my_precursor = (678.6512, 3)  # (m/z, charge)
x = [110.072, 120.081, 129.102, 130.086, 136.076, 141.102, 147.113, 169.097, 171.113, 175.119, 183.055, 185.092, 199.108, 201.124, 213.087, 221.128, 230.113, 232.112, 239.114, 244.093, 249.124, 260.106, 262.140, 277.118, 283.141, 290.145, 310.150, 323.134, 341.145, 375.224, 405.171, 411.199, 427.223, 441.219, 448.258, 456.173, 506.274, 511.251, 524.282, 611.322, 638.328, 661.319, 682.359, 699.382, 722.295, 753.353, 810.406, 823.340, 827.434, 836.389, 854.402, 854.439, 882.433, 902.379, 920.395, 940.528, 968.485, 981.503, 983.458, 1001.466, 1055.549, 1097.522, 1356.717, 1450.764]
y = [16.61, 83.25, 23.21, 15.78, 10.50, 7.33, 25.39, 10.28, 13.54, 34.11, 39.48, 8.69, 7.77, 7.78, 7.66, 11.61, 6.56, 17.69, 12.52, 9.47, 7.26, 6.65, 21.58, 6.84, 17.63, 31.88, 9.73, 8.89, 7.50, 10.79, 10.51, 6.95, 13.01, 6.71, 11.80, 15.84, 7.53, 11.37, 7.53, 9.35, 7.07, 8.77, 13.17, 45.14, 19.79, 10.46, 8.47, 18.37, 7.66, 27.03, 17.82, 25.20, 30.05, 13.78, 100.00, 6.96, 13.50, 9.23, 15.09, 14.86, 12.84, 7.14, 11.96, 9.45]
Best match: THATLNDTFLPTTTDDDR [99%]
Modified residues: none; Calculated monoisotopic mass: 2032.9338 Da; Precursor mass error: -1.0 ppm; Backbone bonds with an ion: 14 of 17; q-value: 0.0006; Order taken from the database: T1-H2, T13-D15
Identified fragments: 175.119 -> y(1) | 290.145 -> y(2) | 405.171 -> y(3) | 722.295 -> y(6) | 823.340 -> y(7) | 920.395 -> y(8) | 239.114 -> b(2) | 310.150 -> b(3) | 411.199 -> b(4) | 524.282 -> b(5) | 638.328 -> b(6) | 753.353 -> b(7) | 854.402 -> b(8) | 1001.466 -> b(9) | 902.379 -> y(8)-H2O | 506.274 -> b(5)-H2O | 836.389 -> b(8)-H2O | 983.458 -> b(9)-H2O | 1097.522 -> b(10)-NH3 | 171.113 -> internal PT-CO | 199.108 -> internal PT | 221.128 -> internal TF-CO | 249.124 -> internal TF | 110.072 -> imm(H) | 120.081 -> imm(F)

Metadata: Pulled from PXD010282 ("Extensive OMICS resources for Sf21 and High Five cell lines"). Species in the dataset: Spodoptera frugiperda and Trichoplusia ni. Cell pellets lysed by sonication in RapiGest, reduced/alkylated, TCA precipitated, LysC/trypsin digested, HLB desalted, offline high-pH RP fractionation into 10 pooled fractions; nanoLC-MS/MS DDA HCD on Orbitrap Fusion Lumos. Experimental condition: strain: Sf21; material: cells; extract: tryptic peptides, high pH reversed-phase prefractionated; method: MaxQuant Andromeda peak list, HCD FTMS. Proteins were proteolysed with trypsin. Charge deconvolution was applied to those fragments whose charge was readable.